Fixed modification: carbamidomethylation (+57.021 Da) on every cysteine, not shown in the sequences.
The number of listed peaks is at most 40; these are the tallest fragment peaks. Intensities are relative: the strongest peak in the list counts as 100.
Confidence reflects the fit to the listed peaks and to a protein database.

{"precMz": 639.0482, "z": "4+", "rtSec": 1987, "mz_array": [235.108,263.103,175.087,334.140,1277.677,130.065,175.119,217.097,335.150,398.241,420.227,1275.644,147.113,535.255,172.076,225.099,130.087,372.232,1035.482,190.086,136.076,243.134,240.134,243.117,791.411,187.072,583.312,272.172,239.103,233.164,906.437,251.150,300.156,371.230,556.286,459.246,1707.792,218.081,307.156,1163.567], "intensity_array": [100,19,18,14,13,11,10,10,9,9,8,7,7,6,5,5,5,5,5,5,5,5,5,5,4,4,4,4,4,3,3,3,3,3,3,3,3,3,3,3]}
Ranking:
1. DFADFIHSSNQQKEDQKDCIK (very strong)
PTMs: only the fixed ones | Calculated mass: 2552.1602 Da | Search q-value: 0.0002 | Species: Equus caballus | Precursor neutral mass: 2552.164 Da
Peak labels: 130.087 = y1-NH3 | 147.113 = y1 | 187.072 = int(AD) | 225.099 = int(HS) | 235.108 = a2 | 251.150 = int(IH) | 263.103 = b2 | 334.140 = b3 | 420.227 = y3 | 535.255 = y4 | 791.411 = y6 | 906.437 = y7 | 1035.482 = y8 | 1163.567 = y9 | 1707.792 = y14

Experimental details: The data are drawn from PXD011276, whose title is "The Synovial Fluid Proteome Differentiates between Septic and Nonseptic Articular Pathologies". The sample comes from Equus caballus. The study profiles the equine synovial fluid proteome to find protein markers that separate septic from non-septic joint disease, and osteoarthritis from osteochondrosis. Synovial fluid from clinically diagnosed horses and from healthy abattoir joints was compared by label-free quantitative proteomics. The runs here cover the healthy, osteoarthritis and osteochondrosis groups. The sample: material: synovial fluid; health: osteochondrosis; extract: ProteoMiner low-abundance protein enrichment, on-bead tryptic digest. Proteolytic enzyme: trypsin. For these measurements the instrument was Q Exactive.